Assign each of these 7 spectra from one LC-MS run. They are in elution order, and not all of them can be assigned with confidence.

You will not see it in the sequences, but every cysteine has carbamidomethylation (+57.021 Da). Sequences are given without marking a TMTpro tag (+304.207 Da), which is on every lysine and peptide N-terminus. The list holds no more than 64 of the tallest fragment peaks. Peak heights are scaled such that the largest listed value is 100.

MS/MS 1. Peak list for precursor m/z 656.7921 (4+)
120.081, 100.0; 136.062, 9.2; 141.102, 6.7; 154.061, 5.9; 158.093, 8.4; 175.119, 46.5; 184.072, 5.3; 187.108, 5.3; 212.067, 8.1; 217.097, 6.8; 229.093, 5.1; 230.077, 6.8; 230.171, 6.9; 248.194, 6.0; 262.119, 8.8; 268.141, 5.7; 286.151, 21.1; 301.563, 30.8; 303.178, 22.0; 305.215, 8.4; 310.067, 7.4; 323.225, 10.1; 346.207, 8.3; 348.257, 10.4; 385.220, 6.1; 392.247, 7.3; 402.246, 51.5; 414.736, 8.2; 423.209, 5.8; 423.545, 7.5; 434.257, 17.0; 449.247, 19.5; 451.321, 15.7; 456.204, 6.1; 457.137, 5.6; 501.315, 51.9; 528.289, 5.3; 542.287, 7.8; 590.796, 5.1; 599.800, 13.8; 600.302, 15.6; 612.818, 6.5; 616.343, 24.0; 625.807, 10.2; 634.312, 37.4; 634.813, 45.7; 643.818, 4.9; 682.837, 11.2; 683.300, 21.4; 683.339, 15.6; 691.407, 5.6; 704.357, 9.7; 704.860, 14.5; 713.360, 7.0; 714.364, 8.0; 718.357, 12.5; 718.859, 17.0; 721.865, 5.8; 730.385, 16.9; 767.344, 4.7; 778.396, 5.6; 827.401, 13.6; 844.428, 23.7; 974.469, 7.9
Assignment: ETRHS(+79.97)WDS(+79.97)PAFNNDVVQR as its M+2 isotope
Conf.: 98%
Alternatives: none in contention
Modifications: phosphorylation on S5 and phosphorylation on S8; Elemental formula: C100[13C]7H163N31[15N]2O40P2; Source protein: IQ motif and SEC7 domain-containing protein 2 (Iqsec2, Q5DU25); Organism: Mus musculus
Fragment annotation: {"y1": 175.12, "y2": 303.18, "y3": 402.25, "y4": 501.32, "y5": 616.34, "y6": 730.39, "y7": 844.43, "b1": 434.26, "b3": 691.41, "b3 2+": 346.21, "b4 2+": 414.74, "y1-NH3": 158.09, "y2-NH3": 286.15, "y3-NH3": 385.22, "y6-NH3": 713.36, "y7-NH3": 827.40, "y8-NH3": 974.47, "b5-H3PO4 2+": 449.25, "b6-H3PO4 2+": 542.29, "b7-H3PO4 2+": 599.80, "b8-H3PO4 2+": 683.30, "b10-H3PO4 2+": 767.34, "int(NN)": 229.09, "int(ND)": 230.08, "int(FN)": 262.12, "imm F": 120.08, "cleaved tag": 305.22, "b7-H3PO4 2+ isotope": 600.30, "y6-NH3 isotope": 714.36}

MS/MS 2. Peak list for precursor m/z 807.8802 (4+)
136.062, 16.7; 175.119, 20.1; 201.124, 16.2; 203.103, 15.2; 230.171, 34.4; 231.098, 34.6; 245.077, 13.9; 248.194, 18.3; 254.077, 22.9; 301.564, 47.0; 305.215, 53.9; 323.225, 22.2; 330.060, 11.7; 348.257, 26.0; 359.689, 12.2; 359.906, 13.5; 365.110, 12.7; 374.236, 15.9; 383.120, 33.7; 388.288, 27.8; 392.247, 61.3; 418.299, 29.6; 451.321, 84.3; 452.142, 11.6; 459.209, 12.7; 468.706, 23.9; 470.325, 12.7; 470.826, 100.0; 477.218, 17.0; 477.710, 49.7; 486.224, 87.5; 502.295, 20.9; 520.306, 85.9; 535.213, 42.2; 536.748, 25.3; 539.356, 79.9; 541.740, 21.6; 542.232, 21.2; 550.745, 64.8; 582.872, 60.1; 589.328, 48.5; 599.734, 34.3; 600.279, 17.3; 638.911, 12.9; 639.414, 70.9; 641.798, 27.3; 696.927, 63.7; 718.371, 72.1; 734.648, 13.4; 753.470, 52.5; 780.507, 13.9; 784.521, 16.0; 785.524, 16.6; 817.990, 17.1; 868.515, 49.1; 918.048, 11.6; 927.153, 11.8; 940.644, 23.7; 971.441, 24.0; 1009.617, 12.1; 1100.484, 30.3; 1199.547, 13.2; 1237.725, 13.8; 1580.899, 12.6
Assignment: SQS(+79.97)ES(+79.97)S(+79.97)DEVTELDLSHGKK
Conf.: 98%
Alternatives: none in contention
Modifications: phosphorylation on S3, phosphorylation on S5 and phosphorylation on S6; Elemental formula: C108[13C]21H216N27[15N]6O55P3; Precursor error: +1.8 ppm; Source protein: C2 domain-containing protein 5 (C2cd5, Q7TPS5); Organism: Mus musculus
Fragment annotation: {"y1": 451.32, "y3": 940.64, "y3 2+": 470.83, "y4 2+": 539.36, "y4 3+": 359.91, "y5 2+": 582.87, "y6 2+": 639.41, "y7 2+": 696.93, "y8 2+": 753.47, "y9 2+": 817.99, "y10 2+": 868.52, "y11 2+": 918.05, "b1": 392.25, "b2": 520.31, "b2-H2O": 502.30, "b3-H3PO4": 589.33, "b4-H3PO4": 718.37, "int(VT)": 201.12, "int(TE-CO)": 203.10, "int(TE)": 231.10, "int(DE)": 245.08, "int(EVTE)": 459.21, "cleaved tag": 305.22}

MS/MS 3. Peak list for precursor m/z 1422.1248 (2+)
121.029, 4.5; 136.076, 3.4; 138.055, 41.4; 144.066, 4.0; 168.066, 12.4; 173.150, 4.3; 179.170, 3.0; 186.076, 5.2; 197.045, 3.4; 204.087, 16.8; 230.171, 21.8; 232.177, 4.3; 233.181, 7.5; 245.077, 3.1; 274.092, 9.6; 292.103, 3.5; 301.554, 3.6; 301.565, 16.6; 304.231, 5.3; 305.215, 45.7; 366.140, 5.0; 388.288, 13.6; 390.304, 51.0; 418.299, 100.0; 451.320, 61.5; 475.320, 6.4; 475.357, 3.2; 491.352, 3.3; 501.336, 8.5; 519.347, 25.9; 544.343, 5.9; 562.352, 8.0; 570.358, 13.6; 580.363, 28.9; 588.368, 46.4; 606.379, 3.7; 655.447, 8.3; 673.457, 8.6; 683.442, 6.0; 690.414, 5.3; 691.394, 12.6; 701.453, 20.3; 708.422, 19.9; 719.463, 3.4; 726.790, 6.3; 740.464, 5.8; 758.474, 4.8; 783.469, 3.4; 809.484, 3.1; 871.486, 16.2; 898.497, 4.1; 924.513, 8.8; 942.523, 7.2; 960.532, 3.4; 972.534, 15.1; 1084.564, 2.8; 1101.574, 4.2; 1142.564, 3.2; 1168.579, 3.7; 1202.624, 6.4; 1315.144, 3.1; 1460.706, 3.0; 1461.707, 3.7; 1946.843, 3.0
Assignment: LTS(+79.97)IGS(+79.97)DEDEETETYQEK as its M+1 isotope
Conf.: 80%
Alternatives: LTSIGS(+79.97)DEDEET(+79.97)ETYQEK as its M+1 isotope - 10%
The site of the modification is ambiguous.
Fragment annotation (first sequence): {"y1": 451.32, "y2": 580.36, "y3": 708.42, "y4": 871.49, "y5": 972.53, "y6": 1101.57, "y7": 1202.62, "y9": 1460.71, "b1": 418.30, "b2": 519.35, "y2-H2O": 562.35, "y3-H2O": 690.41, "y3-NH3": 691.39, "b2-H2O": 501.34, "b3-H3PO4": 588.37, "b4-H3PO4": 701.45, "b5-H3PO4": 758.47, "a1": 390.30, "a2": 491.35, "int(DE)": 245.08, "imm Y": 136.08, "cleaved tag": 305.22, "y9 isotope": 1461.71}

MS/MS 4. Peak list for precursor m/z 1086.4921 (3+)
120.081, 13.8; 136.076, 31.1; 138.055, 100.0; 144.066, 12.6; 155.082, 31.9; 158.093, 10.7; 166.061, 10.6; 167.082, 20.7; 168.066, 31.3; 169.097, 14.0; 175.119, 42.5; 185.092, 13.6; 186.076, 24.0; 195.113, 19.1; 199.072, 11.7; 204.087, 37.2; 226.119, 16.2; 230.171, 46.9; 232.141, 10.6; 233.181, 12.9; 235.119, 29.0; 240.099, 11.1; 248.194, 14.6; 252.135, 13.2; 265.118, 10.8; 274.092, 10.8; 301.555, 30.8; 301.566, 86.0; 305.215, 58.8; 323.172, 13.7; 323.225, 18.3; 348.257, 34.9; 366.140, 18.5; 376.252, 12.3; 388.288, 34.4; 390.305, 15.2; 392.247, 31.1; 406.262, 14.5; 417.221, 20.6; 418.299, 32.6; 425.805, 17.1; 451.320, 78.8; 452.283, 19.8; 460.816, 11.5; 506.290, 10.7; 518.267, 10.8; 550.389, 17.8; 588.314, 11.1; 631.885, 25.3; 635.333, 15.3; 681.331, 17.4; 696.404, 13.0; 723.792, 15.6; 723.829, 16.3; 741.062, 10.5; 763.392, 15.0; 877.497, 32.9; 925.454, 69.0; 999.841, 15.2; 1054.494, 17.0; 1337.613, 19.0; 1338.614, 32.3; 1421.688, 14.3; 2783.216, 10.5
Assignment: LKS(+79.97)VEDEM(+15.99)DS(+79.97)PGEEPFYTGQGR as its M+2 isotope
Conf.: 99%
Alternatives: none in contention
Modifications: phosphorylation on S3, oxidation on M8 and phosphorylation on S10; Elemental formula: C121[13C]14H211N29[15N]4O53P2S; Source protein: Nuclear factor 1 A-type (Nfia, Q02780); Organism: Mus musculus
Fragment annotation: {"y1": 175.12, "y2": 232.14, "y4": 417.22, "y5": 518.27, "y6": 681.33, "y8": 925.45, "y9": 1054.49, "y12": 1337.61, "b1": 418.30, "b2 2+": 425.81, "y1-NH3": 158.09, "b6-H3PO4 2+": 631.89, "b7-H3PO4 2+": 696.40, "a1": 390.31, "imm F": 120.08, "imm Y": 136.08, "cleaved tag": 305.22, "y12 isotope": 1338.61}

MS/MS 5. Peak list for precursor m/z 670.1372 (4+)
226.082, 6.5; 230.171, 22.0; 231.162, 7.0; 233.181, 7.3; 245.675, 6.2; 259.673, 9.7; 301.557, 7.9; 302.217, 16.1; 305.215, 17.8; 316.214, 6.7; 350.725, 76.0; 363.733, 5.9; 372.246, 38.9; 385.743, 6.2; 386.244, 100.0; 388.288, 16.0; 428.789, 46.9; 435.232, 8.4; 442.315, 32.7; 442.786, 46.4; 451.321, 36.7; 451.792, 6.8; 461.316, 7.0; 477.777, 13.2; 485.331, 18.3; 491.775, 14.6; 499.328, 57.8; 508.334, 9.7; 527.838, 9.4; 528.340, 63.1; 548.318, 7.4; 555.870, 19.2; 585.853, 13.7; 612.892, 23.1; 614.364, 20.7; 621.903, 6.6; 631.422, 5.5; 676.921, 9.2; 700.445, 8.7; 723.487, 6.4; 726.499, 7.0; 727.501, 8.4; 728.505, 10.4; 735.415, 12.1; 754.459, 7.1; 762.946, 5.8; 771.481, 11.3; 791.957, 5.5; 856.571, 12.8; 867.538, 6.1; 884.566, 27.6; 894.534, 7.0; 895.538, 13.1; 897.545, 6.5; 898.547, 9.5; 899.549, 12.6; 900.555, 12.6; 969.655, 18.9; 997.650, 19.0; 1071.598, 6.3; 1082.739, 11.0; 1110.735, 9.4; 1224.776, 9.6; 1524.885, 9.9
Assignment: RGIS(+79.97)ALLLNQGN(+0.98)GDKK
Conf.: 90%
Alternatives: none in contention
Modifications: phosphorylation on S4 and deamidation on N12; Elemental formula: C95[13C]21H201N26[15N]6O36P; Precursor error: +1.9 ppm
Fragment annotation: {"y1": 451.32, "y2 2+": 442.32, "y4 2+": 528.34, "y5 2+": 585.85, "y6 2+": 614.36, "y8 2+": 735.42, "y9 2+": 791.96, "b1": 461.32, "b1 2+": 231.16, "b2 2+": 259.67, "b3": 631.42, "b3 2+": 316.21, "b5 2+": 435.23, "b6 2+": 491.78, "b7 2+": 548.32, "y14-H2O 2+": 1071.60, "b4-H3PO4": 700.45, "b4-H3PO4 2+": 350.73, "b5-H3PO4": 771.48, "b5-H3PO4 2+": 386.24, "b6-H3PO4": 884.57, "b6-H3PO4 2+": 442.79, "b7-H3PO4": 997.65, "b7-H3PO4 2+": 499.33, "b8-H3PO4": 1110.74, "b8-H3PO4 2+": 555.87, "b9-H3PO4": 1224.78, "b9-H3PO4 2+": 612.89, "b10-H3PO4 2+": 676.92, "b12-H3PO4": 1524.89, "b12-H3PO4 2+": 762.95, "cleaved tag": 305.22}

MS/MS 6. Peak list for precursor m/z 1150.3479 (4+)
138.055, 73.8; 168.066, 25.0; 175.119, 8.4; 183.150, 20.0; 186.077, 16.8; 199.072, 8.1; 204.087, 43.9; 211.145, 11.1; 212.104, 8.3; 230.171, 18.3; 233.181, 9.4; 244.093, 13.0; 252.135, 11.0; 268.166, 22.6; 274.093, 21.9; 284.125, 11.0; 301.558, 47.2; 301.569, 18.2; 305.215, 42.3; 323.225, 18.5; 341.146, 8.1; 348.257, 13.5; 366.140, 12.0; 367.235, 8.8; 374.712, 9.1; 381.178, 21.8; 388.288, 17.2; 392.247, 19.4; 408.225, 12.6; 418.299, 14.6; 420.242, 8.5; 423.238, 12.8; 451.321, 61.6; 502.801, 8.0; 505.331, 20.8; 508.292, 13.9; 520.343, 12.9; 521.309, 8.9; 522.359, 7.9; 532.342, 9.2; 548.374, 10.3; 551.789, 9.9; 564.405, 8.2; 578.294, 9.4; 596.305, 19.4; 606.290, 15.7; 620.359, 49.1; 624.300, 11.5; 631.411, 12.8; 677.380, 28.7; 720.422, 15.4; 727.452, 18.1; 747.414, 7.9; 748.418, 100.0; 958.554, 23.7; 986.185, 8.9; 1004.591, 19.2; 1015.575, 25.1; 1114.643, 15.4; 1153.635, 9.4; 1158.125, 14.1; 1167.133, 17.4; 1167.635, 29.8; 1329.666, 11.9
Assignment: SLDGAPIGVVDQSPPGEGSVPGPGVISYTTIQDGRRDS(+79.97)K as its M+1 isotope
Conf.: 90%
Alternatives: none in contention
Modifications: phosphorylation on S38; Elemental formula: C183[13C]14H321N50[15N]4O69P; Source protein: Band 4.1-like protein 2 (Epb41l2, O70318); Organism: Mus musculus
Fragment annotation: {"y1": 451.32, "y6 2+": 551.79, "b1": 392.25, "b2": 505.33, "b3": 620.36, "b4": 677.38, "b5": 748.42, "b7": 958.55, "b8": 1015.58, "b9": 1114.64, "y2-H3PO4": 520.34, "y6-H3PO4": 1004.59, "y6-H3PO4 2+": 502.80, "y19-H3PO4 2+": 1167.13, "a5": 720.42, "int(GPG)": 212.10, "int(DGA)": 244.09, "int(PPG)": 252.14, "int(PIG)": 268.17, "int(PGE)": 284.13, "int(DGAP)": 341.15, "int(PIGV)": 367.24, "int(PPGE)": 381.18, "int(PGPGV)": 408.23, "int(PGPGVI)": 521.31, "cleaved tag": 305.22, "y19-H3PO4 2+ isotope": 1167.64}

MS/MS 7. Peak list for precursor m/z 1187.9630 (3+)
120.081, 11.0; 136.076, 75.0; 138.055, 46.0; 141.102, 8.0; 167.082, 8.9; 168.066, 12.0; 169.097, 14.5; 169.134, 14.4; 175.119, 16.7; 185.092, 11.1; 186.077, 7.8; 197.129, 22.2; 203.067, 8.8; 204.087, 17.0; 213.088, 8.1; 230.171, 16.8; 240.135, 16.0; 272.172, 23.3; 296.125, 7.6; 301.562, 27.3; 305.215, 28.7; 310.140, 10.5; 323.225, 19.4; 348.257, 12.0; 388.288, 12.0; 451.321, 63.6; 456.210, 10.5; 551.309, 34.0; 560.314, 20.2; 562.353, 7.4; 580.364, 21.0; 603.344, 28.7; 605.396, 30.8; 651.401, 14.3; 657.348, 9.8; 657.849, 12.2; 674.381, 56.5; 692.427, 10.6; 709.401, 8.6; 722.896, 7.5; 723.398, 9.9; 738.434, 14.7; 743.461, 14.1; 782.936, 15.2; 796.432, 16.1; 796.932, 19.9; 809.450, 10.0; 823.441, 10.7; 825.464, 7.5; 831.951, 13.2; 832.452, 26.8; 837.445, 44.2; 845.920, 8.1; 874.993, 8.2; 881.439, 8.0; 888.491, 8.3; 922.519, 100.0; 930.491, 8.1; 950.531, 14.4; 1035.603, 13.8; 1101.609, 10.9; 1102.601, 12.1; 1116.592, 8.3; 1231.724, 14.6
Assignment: RRGS(+79.97)GSVDETLFALPAASEPVIPSSAEK as its M+2 isotope
Conf.: 55%
Alternatives: RRGSGS(+79.97)VDETLFALPAASEPVIPSSAEK as its M+2 isotope - 20%; RRGSGSVDET(+79.97)LFALPAASEPVIPSSAEK as its M+2 isotope - 20%
The site of the modification is ambiguous.
Source protein: Reticulon-4 (Rtn4, Q99P72); Organism: Mus musculus
Fragment annotation (first sequence): {"y1": 451.32, "y2": 580.36, "y3": 651.40, "y4": 738.43, "y5": 825.46, "y6": 922.52, "y7": 1035.60, "y9": 1231.72, "y2-H2O": 562.35, "b4-H3PO4": 743.46, "b5-NH3": 881.44, "b8-H3PO4": 1101.61, "b8-H3PO4 2+": 551.31, "b11-H3PO4 2+": 722.90, "b12-H3PO4 2+": 796.43, "b13-H3PO4 2+": 831.95, "b14-H3PO4 2+": 888.49, "int(PAA)": 240.14, "int(PAASE)": 456.21, "imm F": 120.08, "cleaved tag": 305.22, "b11-H3PO4 2+ isotope": 723.40, "b12-H3PO4 2+ isotope": 796.93, "b13-H3PO4 2+ isotope": 832.45}

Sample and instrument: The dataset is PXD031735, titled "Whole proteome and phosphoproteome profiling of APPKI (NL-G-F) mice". Sampled organism(s): Mus musculus. Sample details: material: brain. The enzyme used for digestion was trypsin. Acquisition details: instrument Q Exactive HF, fragmentation HCD.